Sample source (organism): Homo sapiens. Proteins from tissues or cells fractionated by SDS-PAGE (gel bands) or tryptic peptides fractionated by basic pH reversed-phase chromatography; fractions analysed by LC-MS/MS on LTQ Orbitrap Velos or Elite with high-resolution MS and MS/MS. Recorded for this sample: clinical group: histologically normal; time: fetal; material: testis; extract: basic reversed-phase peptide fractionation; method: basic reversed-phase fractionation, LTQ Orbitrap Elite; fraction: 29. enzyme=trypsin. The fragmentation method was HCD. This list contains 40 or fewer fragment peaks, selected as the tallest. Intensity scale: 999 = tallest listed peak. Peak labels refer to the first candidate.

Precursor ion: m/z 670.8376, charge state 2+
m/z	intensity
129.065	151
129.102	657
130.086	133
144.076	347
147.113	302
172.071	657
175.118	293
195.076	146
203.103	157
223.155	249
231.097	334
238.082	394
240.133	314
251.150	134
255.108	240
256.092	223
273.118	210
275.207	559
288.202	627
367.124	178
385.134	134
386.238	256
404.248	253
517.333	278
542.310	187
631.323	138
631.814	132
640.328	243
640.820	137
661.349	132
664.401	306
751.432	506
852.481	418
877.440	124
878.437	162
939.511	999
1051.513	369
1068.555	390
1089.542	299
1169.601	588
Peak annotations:
939.51  y(8)
129.10  y(1)-H2O
172.07  b(1)
1169.60  y(10)
275.21  y(2)
751.43  y(6)
852.48  y(7)
1068.56  y(9)
144.08  a(1)
231.10  TE internal
664.40  y(5)
147.11  y(1)
517.33  y(4)
386.24  y(3)-H2O
404.25  y(3)
255.11  b(2)-H2O
256.09  b(2)-NH3
273.12  b(2)
203.10  TE-CO internal
385.13  b(3)-NH3
130.09  y(1)-NH3
Peptide: (carb)-QTESTSFLEKK [near certain, 99%]
Mass error: -1.0 ppm
Matched intensity: 64%
Protein: Proteasome subunit alpha type-6 (PSMA6, P60900)
Position in protein: 172-182
Species: Homo sapiens
Order not shown by the fragments: none